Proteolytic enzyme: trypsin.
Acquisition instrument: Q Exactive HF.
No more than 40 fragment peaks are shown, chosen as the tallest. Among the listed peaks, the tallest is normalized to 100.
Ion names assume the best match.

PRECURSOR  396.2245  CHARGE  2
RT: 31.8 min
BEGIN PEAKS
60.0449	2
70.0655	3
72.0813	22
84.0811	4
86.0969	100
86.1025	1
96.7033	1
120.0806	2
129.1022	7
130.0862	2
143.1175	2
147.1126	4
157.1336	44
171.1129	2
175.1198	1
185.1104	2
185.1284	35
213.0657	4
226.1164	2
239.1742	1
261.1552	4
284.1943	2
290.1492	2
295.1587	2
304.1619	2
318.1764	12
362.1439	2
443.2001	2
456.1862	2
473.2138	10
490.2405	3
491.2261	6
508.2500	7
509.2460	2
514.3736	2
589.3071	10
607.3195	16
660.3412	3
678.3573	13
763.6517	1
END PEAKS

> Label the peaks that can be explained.
147.1126 -> y1 | 261.1552 -> y2 | 318.1764 -> y3 | 508.2500 -> y4 | 607.3195 -> y5 | 304.1619 -> y5^2 | 678.3573 -> y6 | 185.1284 -> b2 | 284.1943 -> b3 | 129.1022 -> y1-18 | 130.0862 -> y1-17 | 490.2405 -> y4-18 | 491.2261 -> y4-17 | 157.1336 -> a2 | 143.1175 -> int AV-28 | 171.1129 -> int AV | 290.1492 -> int VW(+3.99) | 362.1439 -> int W(+3.99)GN | 72.0813 -> immonium V | 84.0811 -> immonium K-17 | 86.0969 -> immonium L/I

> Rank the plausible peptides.
LAVW(+3.99)GNK 0.90

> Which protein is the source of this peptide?
Glutathione S-transferase Mu 1 (GSTM1, Q9N0V4), residues 212 to 218 (other genes whose proteins hold it: 3).

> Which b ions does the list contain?
b2 and b3.